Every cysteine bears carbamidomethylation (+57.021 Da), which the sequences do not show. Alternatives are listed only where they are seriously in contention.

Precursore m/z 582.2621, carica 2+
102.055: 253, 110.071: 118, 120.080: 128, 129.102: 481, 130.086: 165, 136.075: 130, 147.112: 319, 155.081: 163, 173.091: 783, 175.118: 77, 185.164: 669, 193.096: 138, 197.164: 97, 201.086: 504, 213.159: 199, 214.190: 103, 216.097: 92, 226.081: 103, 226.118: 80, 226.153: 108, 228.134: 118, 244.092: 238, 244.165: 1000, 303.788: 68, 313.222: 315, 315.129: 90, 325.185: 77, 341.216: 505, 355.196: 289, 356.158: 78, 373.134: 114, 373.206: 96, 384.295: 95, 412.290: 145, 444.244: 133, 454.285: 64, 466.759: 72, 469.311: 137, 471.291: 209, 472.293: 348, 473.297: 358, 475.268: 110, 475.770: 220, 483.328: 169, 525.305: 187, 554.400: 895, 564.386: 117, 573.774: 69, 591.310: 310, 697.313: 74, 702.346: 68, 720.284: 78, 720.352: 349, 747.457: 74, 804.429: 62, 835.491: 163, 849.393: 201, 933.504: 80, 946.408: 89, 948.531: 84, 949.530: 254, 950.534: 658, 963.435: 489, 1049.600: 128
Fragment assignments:
  147.112 y1 +K
  244.165 y2 +P
  373.206 y3 +E
  444.244 y4 +A
  591.310 y5 +F
  720.352 y6 +E
  849.393 y7 +E
  963.435 y8 +N
  201.086 b2 +AE
  315.129 b3 +N
  720.284 b6 +EEF
  129.102 y1-H2O
  130.086 y1-NH3
  226.153 y2-H2O
  355.196 y3-H2O
  702.346 y6-H2O
  946.408 y8-NH3
  173.091 a2
  373.134 int(ENE)
  102.055 Imm-E
  120.080 Imm-F
Peptide call: AENEEFAEPK
Match probability: 0.99
Modified residues: none | Explained intensity: 43% | Bond coverage: 8 of 9 | Observed mass: 1162.510 Da

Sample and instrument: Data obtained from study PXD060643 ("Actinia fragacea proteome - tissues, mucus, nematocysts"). The sample originates from Actinia fragacea. Digestion: trypsin. Fragmentation was carried out by HCD, with Q Exactive HF as the instrument.